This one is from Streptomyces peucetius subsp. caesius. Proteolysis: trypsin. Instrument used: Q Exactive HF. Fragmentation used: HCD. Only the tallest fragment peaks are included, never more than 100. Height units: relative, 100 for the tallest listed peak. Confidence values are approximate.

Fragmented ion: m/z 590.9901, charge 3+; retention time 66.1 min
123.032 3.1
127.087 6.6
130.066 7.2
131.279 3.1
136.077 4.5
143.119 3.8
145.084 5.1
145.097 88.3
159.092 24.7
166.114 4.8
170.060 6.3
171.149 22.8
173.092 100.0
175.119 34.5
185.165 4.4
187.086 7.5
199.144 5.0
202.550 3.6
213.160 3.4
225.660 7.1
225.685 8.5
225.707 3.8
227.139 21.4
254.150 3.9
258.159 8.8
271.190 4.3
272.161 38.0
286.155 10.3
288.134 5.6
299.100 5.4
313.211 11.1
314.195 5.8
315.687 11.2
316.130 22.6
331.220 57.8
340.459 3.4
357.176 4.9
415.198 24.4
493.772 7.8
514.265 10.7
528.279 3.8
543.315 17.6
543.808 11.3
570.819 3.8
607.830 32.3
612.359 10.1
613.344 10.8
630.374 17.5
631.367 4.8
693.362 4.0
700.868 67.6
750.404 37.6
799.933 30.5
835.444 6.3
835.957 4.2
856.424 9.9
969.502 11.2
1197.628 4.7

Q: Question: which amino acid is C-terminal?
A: Arginine [R].

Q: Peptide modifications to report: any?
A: None to report.

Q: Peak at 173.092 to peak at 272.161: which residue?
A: The step is 99.069; valine (V) has residue mass 99.068 and matches it.

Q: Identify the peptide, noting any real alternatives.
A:
  TAVVWEVLQDALDRR: 99%

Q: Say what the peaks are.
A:
a2	145.097
imm(W)	159.092
y2++	166.114
int. VV-CO	171.149
b2	173.092
y1	175.119
int. VL-CO	185.165
int. VV	199.144
int. VL	213.160
b3-H2O	254.150
int. VW-CO	258.159
b3	272.161
int. VW	286.155
int. WE-CO	288.134
y2-H2O	313.211
y2-NH3	314.195
y5++	315.687
int. WE	316.130
y2	331.220
int. LQD	357.176
int. VWE	415.198
y8++	493.772
int. VVWE	514.265
int. WEVL	528.279
y9++	543.315
y10++	607.830
y5-H2O	612.359
y5-NH3	613.344
y5	630.374
y11++	700.868
y12++	750.404
y13++	799.933
y7-NH3	856.424
y8-NH3	969.502
y10-NH3	1197.628

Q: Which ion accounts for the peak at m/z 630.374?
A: The ion at m/z 630.374 is y5, corresponding to the last 5 residues (ALDRR), charge 1+.